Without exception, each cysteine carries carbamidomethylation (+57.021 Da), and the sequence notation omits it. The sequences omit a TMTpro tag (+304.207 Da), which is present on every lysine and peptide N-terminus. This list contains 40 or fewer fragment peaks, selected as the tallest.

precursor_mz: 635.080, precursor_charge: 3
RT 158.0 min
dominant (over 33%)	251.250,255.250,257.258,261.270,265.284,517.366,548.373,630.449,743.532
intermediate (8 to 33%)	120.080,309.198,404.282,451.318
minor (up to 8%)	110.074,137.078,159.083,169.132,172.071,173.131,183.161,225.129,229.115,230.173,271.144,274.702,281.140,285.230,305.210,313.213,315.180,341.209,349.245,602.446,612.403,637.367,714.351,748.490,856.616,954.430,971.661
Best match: VLILLGGNALSPK
Match confidence: 99%
PTMs: only the fixed ones; Chemical formula: C76[13C]14H157N17[15N]4O22; Matched intensity: 27%; Cleavages seen: 8 of 12; Source protein: MAD2L1-binding protein (Mad2l1bp, G3IL35); Location: 152-164; Organism: Cricetulus griseus; Residues whose order the peaks leave open: G6-A9, L10-S11
Annotation:
ion	m/z
b4	743.532
b3	630.449
b2	517.366
y2	548.373
b1	404.282
y1	451.318
y3-H2O^2	309.198
b5	856.616
y4	748.490

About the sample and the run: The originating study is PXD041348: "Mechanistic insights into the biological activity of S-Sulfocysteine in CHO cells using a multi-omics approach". Sample organism: Cricetulus griseus. Protease used: trypsin. What were the spectra measured on? timsTOF Pro.